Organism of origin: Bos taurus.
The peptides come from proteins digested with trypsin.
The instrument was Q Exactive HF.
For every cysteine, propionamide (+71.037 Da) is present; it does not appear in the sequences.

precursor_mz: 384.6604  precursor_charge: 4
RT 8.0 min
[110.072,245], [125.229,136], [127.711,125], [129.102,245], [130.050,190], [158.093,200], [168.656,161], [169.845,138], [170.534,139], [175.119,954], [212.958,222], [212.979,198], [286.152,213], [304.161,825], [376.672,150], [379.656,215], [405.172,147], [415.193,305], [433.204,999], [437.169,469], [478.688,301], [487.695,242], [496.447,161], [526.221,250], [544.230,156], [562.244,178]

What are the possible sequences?
KHNM(ox)CGDTEEER, probability 0.99

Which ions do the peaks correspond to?
* 110.072 = immonium H
* 158.093 = y1-NH3
* 175.119 = y1
* 286.152 = y2-H2O
* 304.161 = y2
* 379.656 = b6²⁺
* 415.193 = y3-H2O
* 433.204 = y3
* 437.169 = b7²⁺
* 478.688 = b8-H2O²⁺
* 487.695 = b8²⁺
* 544.230 = y4-H2O
* 562.244 = y4